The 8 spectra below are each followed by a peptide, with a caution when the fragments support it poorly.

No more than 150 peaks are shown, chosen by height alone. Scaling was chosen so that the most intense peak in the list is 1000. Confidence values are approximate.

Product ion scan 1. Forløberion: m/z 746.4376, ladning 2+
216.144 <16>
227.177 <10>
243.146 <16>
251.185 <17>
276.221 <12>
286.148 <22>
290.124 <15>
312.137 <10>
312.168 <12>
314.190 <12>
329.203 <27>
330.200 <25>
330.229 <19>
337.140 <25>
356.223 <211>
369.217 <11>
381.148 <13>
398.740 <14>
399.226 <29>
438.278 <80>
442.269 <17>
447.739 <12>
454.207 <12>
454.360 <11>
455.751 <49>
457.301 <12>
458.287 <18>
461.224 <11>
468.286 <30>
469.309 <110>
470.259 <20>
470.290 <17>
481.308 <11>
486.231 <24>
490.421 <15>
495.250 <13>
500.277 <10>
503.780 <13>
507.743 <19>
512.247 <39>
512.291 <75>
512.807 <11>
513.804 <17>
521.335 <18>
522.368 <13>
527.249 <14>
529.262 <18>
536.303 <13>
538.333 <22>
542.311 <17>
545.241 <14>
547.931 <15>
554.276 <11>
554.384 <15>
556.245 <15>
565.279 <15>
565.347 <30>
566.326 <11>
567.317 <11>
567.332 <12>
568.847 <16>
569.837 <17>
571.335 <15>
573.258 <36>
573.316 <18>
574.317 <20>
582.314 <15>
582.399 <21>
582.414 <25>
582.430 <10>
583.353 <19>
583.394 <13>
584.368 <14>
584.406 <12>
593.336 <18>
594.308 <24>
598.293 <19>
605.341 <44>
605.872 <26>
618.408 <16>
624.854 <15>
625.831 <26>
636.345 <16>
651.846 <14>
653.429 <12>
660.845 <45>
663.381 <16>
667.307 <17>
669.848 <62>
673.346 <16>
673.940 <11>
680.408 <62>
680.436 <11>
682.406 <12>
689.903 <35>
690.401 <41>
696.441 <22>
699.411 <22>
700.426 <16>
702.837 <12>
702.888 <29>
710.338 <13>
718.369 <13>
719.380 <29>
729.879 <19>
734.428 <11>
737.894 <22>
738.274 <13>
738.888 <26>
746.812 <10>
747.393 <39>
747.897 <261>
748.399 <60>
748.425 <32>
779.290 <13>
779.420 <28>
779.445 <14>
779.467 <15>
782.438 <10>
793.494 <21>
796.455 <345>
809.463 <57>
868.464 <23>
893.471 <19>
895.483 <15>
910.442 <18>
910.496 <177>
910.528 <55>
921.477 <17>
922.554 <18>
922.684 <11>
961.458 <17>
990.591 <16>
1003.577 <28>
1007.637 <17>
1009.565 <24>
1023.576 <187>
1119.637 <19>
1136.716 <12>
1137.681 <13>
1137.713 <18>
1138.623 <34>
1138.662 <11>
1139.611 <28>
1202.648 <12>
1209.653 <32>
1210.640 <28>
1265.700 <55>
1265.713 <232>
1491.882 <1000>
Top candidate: LIEILNPQNKPGR, secure
Monoisotopic mass: 1490.8569 Da | Precursor mass error: +2.5 ppm | Matched intensity: 48%
Fragment matches: b2 227.177, y3-NH3 312.168, y3 329.203, b3 356.223, ILNP internal 438.278, NPQN internal 454.207, y8^2 455.751, y4 457.301, b4 469.309, y9-NH3^2 503.780, y9^2 512.291, y10^2 568.847, y5 571.335, b5 582.399, y11-NH3^2 624.854, y12^2 689.903, y12^2 M+1 690.401, b6 696.441, y6 699.411, y7-NH3 779.420, b7 793.494, y7 796.455, y8-NH3 893.471, y8 910.496, y9 1023.576, y10-NH3 1119.637, y11 1265.700, precursor 1491.882

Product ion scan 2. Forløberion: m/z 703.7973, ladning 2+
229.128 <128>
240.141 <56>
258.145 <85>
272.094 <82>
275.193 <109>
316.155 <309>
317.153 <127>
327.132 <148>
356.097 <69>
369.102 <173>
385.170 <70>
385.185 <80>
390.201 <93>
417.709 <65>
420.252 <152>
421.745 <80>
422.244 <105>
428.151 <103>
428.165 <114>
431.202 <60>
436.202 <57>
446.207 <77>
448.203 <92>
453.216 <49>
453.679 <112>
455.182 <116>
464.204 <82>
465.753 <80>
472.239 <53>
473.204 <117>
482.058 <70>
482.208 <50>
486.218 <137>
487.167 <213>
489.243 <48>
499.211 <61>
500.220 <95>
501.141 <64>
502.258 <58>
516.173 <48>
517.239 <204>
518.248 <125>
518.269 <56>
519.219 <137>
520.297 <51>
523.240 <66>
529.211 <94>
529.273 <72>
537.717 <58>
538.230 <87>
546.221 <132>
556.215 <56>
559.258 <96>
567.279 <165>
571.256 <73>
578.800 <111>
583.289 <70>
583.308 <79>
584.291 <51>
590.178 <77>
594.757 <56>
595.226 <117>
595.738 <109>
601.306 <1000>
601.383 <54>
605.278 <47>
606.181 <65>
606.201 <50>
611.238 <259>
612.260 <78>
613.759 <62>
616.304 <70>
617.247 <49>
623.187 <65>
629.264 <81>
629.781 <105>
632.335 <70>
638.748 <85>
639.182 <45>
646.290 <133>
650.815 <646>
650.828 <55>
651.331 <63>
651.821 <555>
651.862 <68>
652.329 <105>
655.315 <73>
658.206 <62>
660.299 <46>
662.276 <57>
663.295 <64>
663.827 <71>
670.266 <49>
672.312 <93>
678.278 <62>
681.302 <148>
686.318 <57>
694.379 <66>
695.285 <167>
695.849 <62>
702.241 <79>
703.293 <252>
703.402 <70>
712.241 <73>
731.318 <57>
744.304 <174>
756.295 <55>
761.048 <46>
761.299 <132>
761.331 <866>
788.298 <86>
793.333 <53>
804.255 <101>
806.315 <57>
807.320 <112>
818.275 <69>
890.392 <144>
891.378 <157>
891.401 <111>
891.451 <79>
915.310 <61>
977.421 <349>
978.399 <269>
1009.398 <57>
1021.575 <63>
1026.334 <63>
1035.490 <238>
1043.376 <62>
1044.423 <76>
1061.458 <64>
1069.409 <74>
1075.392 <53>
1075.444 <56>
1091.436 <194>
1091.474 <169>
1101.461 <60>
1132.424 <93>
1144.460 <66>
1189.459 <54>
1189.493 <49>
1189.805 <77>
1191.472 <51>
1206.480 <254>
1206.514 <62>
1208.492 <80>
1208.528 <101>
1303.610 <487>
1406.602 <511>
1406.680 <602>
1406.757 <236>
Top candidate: SLDNSEC[Carbamidomethyl]PNDQK, probable
Monoisotopic mass: 1405.5780 Da | Precursor mass error: +1.5 ppm | Matched intensity: 29%
Fragment matches: y2-NH3 258.145, b3 316.155, y3 390.201, b5-H2O 499.211, b5 517.239, y9-NH3^2 537.717, y9^2 546.221, y5-H2O 583.289, y5-H2O M+1 584.291, y10-NH3^2 595.226, y5 601.306, precursor-NH3^2 695.285, y6-NH3 744.304, y6 761.331, b7-H2O 788.298, b7 806.315, y7 890.392, y7 M+1 891.401, y8 977.421, y9 1091.436, b10 1132.424, y10-NH3 1189.459, y10 1206.480, precursor 1406.602

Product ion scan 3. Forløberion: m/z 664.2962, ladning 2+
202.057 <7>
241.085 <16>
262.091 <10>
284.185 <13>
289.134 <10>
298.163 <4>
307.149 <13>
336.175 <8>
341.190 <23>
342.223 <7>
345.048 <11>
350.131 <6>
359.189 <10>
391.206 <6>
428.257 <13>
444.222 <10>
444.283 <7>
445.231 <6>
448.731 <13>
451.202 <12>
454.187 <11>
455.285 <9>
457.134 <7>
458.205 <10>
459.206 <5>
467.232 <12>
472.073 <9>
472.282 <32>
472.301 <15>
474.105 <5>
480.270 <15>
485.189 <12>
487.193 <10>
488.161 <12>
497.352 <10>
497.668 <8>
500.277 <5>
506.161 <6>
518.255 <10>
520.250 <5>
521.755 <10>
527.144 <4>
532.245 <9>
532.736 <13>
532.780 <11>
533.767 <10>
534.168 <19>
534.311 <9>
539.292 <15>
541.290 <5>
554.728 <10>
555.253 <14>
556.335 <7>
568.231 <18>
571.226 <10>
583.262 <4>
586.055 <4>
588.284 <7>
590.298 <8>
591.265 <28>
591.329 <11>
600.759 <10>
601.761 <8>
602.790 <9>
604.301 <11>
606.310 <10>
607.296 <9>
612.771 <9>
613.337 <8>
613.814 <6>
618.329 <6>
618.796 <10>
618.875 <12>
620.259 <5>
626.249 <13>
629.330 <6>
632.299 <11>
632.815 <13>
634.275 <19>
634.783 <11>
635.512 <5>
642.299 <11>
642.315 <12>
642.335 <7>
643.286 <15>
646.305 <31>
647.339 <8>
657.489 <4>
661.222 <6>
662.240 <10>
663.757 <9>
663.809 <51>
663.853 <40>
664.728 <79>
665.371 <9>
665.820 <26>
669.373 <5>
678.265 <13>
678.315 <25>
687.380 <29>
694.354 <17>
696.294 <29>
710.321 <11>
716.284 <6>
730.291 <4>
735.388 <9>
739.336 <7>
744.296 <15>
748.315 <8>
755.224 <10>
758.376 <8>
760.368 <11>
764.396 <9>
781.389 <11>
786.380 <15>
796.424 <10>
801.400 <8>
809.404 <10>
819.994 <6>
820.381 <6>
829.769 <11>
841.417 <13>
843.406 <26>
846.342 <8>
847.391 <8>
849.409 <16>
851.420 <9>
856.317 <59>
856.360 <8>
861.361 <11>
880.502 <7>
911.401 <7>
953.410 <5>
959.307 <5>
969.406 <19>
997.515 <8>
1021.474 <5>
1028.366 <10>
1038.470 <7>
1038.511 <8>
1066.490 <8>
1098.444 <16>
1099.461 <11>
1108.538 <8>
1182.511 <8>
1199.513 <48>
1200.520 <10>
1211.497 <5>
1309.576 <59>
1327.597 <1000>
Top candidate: KTEIC[Carbamidomethyl]QTC[Carbamidomethyl]C[Carbamidomethyl]K, probable
Monoisotopic mass: 1326.5730 Da | Precursor mass error: +3.6 ppm | Matched intensity: 47%
Fragment matches: y2-H2O 289.134, y2 307.149, b3-H2O 341.190, b3 359.189, a4 444.283, b4 472.282, y4 568.231, b5 632.299, y5-H2O 678.265, y5 696.294, b6 760.368, b7-H2O 843.406, y6 856.317, y7 969.406, y8 1098.444, y9 1199.513, y9 M+1 1200.520, precursor 1327.597

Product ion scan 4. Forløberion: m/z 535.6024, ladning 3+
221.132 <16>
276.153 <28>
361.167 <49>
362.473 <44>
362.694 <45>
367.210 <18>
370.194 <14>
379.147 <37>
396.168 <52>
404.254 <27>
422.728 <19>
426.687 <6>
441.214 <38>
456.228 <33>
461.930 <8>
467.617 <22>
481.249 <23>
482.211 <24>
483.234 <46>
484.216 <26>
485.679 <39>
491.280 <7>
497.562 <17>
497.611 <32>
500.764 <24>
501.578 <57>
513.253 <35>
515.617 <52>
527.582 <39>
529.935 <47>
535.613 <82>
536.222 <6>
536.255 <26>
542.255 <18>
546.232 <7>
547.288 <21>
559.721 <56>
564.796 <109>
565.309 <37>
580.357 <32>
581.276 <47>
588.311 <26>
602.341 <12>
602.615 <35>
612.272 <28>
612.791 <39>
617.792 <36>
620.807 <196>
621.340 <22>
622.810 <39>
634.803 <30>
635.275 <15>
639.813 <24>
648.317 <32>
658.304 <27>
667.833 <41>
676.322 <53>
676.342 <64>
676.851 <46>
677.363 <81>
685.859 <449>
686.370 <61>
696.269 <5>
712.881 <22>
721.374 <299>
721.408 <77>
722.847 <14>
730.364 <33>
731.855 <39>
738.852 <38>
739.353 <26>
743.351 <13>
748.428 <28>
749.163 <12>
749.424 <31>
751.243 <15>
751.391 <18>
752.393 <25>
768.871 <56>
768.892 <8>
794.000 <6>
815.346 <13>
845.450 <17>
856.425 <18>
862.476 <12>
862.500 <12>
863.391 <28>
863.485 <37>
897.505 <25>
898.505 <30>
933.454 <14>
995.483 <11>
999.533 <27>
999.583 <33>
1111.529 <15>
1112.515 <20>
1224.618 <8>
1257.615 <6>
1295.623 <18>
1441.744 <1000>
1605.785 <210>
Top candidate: YAIEEHNKESKEK, secure
Monoisotopic mass: 1603.7842 Da | Precursor mass error: +0.7 ppm | Matched intensity: 45%
Fragment matches: y3 404.254, y7-H2O^2 422.728, y4 491.280, precursor-NH3^3 529.935, y9^2 564.796, y10-NH3^2 620.807, y11^2 685.859, y12^2 721.374, b6 743.351, y6 748.428, y7-NH3 845.450, y7 862.476, y8 999.533, y10 1257.615, y12 1441.744

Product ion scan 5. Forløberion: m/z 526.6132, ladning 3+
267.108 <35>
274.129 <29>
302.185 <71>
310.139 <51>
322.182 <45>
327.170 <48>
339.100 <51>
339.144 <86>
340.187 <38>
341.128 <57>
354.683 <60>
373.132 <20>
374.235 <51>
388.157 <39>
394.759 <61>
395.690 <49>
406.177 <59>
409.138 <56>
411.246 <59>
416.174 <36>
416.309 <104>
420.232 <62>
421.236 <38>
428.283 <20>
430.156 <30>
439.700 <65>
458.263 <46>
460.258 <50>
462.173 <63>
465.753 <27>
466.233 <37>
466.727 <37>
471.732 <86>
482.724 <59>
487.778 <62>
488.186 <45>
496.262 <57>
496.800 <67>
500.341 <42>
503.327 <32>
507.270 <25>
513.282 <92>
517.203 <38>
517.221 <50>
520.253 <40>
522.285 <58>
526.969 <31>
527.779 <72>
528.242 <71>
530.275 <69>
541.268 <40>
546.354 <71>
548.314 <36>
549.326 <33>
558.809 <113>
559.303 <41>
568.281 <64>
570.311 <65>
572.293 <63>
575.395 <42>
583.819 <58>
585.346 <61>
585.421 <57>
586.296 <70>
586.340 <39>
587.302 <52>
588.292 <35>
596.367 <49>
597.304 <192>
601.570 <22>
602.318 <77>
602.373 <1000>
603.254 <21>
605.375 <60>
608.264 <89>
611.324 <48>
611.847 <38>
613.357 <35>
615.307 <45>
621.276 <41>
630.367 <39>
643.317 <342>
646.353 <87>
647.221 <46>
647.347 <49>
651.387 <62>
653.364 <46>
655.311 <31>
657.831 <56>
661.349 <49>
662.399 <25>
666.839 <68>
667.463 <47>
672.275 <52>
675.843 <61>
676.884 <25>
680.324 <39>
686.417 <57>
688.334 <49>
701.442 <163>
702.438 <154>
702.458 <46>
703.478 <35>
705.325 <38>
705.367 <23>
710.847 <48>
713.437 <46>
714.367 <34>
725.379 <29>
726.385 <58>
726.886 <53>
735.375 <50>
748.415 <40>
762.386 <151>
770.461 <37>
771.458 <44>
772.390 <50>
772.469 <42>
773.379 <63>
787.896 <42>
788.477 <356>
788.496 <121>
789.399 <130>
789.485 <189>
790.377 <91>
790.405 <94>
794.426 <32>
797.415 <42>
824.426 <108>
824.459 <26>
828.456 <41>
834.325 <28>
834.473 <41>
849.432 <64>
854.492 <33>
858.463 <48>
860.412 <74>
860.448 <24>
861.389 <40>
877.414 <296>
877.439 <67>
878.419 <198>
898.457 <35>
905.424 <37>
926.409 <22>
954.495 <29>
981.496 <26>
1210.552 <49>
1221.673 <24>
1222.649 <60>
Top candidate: KVEGGDGFSVGEIKR, probable
Monoisotopic mass: 1576.8209 Da | Precursor mass error: -2.0 ppm | Matched intensity: 36%
Fragment matches: b3-NH3 340.187, b8^2 395.690, y3 416.309, y9-H2O^2 487.778, b6-H2O 568.281, y5-NH3 585.346, b6 586.296, b6 M+1 587.302, y12-H2O^2 602.318, y5 602.373, y12^2 611.324, b7 643.317, y13-H2O^2 666.839, y13^2 675.843, y6 701.442, y14^2 725.379, a8 762.386, y7-H2O 770.461, y7-NH3 771.458, b8-H2O 772.390, y7 788.477, y7 M+1 789.485, b8 790.377, b9 877.414, b9 M+1 878.419

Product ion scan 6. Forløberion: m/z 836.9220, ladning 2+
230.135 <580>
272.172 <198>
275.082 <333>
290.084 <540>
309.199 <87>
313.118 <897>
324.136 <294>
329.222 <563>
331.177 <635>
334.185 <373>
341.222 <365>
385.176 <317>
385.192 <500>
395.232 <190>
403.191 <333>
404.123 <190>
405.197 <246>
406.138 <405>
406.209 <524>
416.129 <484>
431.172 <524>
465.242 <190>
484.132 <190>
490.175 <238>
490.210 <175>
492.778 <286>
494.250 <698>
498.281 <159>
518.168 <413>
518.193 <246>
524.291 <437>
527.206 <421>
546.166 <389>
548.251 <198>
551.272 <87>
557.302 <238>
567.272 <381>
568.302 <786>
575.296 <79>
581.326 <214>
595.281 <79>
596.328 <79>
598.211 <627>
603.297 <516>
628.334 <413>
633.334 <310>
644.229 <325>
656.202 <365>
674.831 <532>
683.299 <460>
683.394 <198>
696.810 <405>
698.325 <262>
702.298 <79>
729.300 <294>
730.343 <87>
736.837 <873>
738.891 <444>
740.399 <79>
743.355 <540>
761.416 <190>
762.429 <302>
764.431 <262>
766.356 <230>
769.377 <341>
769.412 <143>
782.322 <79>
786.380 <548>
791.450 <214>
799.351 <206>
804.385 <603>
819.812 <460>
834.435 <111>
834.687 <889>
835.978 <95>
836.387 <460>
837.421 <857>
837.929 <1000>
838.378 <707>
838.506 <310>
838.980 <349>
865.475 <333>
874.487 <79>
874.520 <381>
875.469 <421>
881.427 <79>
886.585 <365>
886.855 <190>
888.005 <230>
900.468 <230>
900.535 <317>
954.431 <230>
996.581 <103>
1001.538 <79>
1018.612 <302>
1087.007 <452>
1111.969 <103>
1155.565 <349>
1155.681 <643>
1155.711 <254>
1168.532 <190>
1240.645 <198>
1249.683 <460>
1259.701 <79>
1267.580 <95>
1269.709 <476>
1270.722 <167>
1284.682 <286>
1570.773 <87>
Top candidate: NC[Carbamidomethyl]ENPLALGEDLISK, probable
Monoisotopic mass: 1671.8138 Da | Precursor mass error: +9.4 ppm | Matched intensity: 10%
Fragment matches: b2 275.082, y3-H2O 329.222, b3 404.123, a4 490.175, b4 518.168, y7 761.416, b7-NH3 782.322, b7 799.351, y8 874.487, y11 1155.681, y12 1269.709, y12 M+1 1270.722

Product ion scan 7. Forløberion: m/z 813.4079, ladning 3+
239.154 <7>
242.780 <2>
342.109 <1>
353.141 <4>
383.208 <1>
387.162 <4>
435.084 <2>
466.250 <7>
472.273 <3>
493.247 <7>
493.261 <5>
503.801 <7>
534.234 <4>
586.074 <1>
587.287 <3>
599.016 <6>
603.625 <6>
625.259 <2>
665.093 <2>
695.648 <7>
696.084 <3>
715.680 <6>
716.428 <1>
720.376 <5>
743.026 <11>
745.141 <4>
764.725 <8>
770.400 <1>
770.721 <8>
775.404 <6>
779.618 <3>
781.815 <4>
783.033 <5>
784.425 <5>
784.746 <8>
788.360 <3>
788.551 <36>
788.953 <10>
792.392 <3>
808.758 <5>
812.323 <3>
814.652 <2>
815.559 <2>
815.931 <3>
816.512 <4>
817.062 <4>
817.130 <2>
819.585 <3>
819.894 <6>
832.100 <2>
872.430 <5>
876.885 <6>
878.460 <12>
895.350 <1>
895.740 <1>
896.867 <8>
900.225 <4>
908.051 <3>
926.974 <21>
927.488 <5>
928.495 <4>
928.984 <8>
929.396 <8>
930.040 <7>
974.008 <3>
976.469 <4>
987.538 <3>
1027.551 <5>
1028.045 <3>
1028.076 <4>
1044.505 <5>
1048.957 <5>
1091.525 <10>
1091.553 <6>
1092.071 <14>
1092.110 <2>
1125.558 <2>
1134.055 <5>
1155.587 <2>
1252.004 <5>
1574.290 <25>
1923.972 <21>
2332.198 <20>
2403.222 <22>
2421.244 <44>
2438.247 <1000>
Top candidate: KQEEAPSTPQRPLSPLGEAC[Carbamidomethyl]SR, uncertain
Fragment matches: b2-H2O 239.154, b14^2 775.404, y16^2 878.460, y17^2 926.974, y9 976.469, y20^2 1091.525, y18 1923.972

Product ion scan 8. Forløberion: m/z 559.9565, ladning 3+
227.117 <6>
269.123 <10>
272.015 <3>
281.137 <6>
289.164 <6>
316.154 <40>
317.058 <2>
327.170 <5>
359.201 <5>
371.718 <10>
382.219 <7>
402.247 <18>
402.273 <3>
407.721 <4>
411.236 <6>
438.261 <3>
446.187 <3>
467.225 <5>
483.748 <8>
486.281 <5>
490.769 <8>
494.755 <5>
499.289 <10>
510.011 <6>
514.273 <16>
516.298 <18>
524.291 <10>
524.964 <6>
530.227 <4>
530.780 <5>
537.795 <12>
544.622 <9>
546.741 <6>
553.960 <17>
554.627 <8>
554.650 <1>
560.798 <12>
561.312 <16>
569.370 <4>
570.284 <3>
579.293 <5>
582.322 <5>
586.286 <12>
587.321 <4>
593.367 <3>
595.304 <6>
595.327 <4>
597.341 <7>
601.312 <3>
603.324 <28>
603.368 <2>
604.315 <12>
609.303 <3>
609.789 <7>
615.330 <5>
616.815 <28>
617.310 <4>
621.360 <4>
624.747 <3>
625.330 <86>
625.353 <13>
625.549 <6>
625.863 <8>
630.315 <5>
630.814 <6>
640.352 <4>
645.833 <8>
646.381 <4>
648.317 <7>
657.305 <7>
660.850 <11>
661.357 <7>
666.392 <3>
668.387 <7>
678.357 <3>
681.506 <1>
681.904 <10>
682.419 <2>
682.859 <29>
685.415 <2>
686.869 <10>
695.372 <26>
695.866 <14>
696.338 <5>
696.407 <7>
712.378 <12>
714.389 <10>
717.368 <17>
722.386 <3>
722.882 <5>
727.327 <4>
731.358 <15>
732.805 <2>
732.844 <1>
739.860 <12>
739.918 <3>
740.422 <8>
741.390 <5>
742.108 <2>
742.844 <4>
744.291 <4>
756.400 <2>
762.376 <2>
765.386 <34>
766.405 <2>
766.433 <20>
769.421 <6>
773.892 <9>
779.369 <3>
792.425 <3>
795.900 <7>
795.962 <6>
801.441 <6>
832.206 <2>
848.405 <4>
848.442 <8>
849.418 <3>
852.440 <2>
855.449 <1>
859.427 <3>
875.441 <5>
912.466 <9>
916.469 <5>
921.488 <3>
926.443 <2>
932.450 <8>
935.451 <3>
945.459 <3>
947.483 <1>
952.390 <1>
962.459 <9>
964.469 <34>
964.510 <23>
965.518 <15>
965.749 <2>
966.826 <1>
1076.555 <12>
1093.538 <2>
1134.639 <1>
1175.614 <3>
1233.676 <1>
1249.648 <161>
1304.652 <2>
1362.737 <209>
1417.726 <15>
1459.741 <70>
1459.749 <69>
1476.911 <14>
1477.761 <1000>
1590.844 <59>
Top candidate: SLDIERPTYSNLNR, secure
Monoisotopic mass: 1676.8482 Da | Precursor mass error: -0.3 ppm | Matched intensity: 67%
Fragment matches: y2 289.164, b3 316.154, y3 402.247, b4-H2O 411.236, y4 516.298, precursor-H2O^3 553.960, y5-NH3 586.286, y5 603.324, y10-NH3^2 616.815, y10^2 625.330, b11-NH3^2 630.315, b11-NH3^2 M+1 630.814, b12^2 695.372, b6 714.389, y6 766.405, y7-H2O 849.418, y8-NH3 947.483, y8 964.510, y8 M+1 965.518, y10 1249.648, y11 1362.737, y12-H2O 1459.741, y12 1477.761, y13 1590.844

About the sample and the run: Sample: Arabidopsis thaliana. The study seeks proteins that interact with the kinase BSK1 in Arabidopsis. Sample conditions: material: seedlings; time: 10 days; extract: anti-GFP immunoprecipitation. Enzyme: trypsin. Instrument: timsTOF Pro (fragmentation by CID).